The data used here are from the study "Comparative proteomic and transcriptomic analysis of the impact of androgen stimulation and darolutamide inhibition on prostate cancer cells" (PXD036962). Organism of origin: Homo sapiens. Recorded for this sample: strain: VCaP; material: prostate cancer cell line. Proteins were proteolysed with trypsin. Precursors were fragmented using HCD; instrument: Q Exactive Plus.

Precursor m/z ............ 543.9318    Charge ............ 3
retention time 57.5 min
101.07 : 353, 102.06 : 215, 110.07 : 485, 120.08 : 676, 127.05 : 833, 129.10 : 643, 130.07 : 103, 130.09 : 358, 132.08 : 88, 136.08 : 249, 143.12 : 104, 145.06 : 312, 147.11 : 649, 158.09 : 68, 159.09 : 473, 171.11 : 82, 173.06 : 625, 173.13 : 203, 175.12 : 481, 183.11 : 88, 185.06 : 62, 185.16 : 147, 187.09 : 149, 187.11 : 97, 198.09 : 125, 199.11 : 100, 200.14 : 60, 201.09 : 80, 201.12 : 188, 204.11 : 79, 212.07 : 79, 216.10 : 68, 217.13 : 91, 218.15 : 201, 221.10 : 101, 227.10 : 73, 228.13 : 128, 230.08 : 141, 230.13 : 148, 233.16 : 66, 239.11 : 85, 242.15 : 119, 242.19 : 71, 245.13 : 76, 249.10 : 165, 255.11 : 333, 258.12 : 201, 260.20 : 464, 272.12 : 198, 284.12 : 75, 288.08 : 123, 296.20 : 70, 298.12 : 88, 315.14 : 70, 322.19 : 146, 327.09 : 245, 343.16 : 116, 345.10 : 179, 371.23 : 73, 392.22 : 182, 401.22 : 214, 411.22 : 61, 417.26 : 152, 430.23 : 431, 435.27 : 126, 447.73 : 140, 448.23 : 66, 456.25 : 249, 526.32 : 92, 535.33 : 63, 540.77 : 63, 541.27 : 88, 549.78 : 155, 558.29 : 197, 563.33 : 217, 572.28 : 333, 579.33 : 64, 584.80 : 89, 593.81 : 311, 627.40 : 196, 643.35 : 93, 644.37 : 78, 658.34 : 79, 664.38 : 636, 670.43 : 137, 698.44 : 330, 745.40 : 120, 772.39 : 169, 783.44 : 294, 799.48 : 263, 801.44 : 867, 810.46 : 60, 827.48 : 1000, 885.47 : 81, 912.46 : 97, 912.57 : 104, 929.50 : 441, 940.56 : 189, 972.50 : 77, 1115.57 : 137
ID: GDGDVAWQHTQLFR (very high)
Chemical formula: C72H104N22O22 | Bonds covered: 12 of 13 | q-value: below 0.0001 | From protein: Peptide-N(4)-(N-acetyl-beta-glucosaminyl)asparagine amidase (NGLY1, Q96IV0) | Residues: 621-634 | Observed mass: 1628.774 Da | Order not shown by the fragments: G1-D2
Ion assignments: {"y6": 801.44, "imm. F": 120.08, "y5": 664.38, "b2": 173.06, "imm. H": 110.07, "y1": 175.12, "imm. W": 159.09, "y7": 929.50, "imm. Q": 101.07, "a2": 145.06, "y9++": 593.81, "y7-H2O++": 456.25, "b4-H2O": 327.09, "y4": 563.33, "y6++": 401.22, "GDV internal": 272.12, "y8++": 558.29, "y6-H2O++": 392.22, "b4": 345.10, "y8-NH3++": 549.78, "y3-H2O": 417.26, "y2": 322.19, "b3": 230.08, "y8": 1115.57, "y3": 435.27, "DGD internal": 288.08, "GDVA internal": 343.16, "y10++": 643.35, "y9-H2O++": 584.80, "b3-H2O": 212.07, "y1-NH3": 158.09}